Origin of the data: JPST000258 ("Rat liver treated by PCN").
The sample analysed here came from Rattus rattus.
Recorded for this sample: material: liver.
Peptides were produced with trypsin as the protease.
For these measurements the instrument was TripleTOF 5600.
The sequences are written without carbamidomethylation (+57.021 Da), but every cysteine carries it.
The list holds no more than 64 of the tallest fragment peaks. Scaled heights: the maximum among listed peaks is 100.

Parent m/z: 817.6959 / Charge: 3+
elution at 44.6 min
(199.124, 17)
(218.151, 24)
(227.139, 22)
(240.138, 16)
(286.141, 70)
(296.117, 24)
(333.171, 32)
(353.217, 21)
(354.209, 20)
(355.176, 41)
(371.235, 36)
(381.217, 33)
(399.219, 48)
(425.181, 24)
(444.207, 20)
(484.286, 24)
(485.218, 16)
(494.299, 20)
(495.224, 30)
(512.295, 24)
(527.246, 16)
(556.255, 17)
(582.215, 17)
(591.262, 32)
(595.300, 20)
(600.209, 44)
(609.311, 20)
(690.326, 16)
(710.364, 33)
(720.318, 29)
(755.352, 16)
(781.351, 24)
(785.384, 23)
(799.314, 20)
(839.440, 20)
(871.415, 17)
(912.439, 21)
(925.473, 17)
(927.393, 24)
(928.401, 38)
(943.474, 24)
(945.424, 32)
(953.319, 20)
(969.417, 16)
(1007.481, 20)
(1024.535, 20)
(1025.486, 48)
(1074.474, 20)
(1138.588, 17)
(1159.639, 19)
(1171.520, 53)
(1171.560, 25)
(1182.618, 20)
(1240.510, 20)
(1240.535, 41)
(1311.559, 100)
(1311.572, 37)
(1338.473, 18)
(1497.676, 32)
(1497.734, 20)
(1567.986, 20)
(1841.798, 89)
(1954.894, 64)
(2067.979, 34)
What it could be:
  EGVILTNESVAS(ph)PEQPEEEDAK (0.98)
Modified residues: phosphorylation on S12
Matched intensity: 48%
Cleavages seen: 10 of 21
Protein: tRNA (cytosine(34)-C(5))-methyltransferase (Nsun2, D4A3S8)
Residues the ladder does not order: E1-V3, L5-S9, V10-S12, Q15-P16, A21-K22
Ions assigned:
| m/z | ion |
|---|---|
| 218.15 | y2 |
| 286.14 | b3 |
| 333.17 | y3 |
| 381.22 | b4-H2O |
| 399.22 | b4 |
| 444.21 | y4-H2O |
| 494.30 | b5-H2O |
| 591.26 | y5 |
| 710.36 | b7-NH3 |
| 720.32 | y6 |
| 925.47 | b9-H2O |
| 927.39 | y8-H2O |
| 928.40 | y8-NH3 |
| 943.47 | b9 |
| 945.42 | y8 |
| 1024.54 | b10-H2O |
| 1074.47 | y9 |
| 1171.52 | y10 |
| 1182.62 | b12-H3PO4 |
| 1240.54 | y11-H3PO4 |
| 1311.57 | y12-H3PO4 |
| 1497.68 | y14-H3PO4 |
| 1841.80 | y17-H3PO4 |
| 1954.89 | y18-H3PO4 |
| 2067.98 | y19-H3PO4 |